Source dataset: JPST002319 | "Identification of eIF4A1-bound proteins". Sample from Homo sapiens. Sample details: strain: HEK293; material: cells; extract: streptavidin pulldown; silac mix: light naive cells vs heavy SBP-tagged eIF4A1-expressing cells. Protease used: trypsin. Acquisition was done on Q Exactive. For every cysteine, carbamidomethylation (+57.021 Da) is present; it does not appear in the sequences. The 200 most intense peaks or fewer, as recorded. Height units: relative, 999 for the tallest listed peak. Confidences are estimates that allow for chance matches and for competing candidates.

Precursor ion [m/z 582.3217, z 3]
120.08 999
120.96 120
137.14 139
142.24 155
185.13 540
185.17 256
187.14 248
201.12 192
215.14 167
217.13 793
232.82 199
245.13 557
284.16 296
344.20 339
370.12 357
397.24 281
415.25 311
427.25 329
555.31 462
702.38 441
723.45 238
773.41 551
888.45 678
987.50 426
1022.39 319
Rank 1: LTSLVPFVDAFQLER[Label:13C(6)15N(4)] - high
Elemental formula: C75[13C]6H127N15[15N]4O23
Theoretical neutral mass: 1743.9435 Da
Mass error: -0.1 ppm
Explained intensity: 76%
Cleavages seen: 8 of 14
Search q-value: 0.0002
Source protein: Eukaryotic translation initiation factor 3 subunit A (EIF3A, Q14152)
Ions assigned:
* 120.08 = F immonium
* 185.13 = y1+
* 187.14 = a2+
* 201.12 = int. SL
* 215.14 = b2+
* 217.13 = int. PF-CO
* 245.13 = int. PF
* 284.16 = b3-H2O+
* 344.20 = int. VPF
* 397.24 = b4-H2O+
* 415.25 = b4+
* 427.25 = y3+
* 555.31 = y4+
* 702.38 = y5+
* 773.41 = y6+
* 888.45 = y7+